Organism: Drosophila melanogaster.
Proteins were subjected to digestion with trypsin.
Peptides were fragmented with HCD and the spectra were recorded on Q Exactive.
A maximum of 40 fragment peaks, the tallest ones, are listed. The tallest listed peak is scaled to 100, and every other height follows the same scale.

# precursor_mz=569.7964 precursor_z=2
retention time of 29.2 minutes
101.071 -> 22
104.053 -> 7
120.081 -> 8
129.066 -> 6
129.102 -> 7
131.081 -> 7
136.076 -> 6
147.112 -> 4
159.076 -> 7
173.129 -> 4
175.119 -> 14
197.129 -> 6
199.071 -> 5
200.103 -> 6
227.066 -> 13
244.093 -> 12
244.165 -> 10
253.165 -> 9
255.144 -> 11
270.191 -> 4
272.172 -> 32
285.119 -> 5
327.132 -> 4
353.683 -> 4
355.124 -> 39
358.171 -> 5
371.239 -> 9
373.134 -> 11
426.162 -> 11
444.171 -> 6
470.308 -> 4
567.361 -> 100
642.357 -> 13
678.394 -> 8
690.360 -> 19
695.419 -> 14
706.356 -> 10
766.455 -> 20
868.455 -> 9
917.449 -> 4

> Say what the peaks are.
- 175.119: y1
- 272.172: y2
- 371.239: y3
- 470.308: y4
- 567.361: y5
- 695.419: y6
- 766.455: y7
- 373.134: b3
- 444.171: b4
- 255.144: y2-NH3
- 678.394: y6-NH3
- 227.066: b2-H2O
- 355.124: b3-H2O
- 426.162: b4-H2O
- 197.129: int PV
- 200.103: int QA
- 244.093: int DQ
- 101.071: immonium Q

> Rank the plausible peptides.
EDQAQPVVPR (prob. 0.99)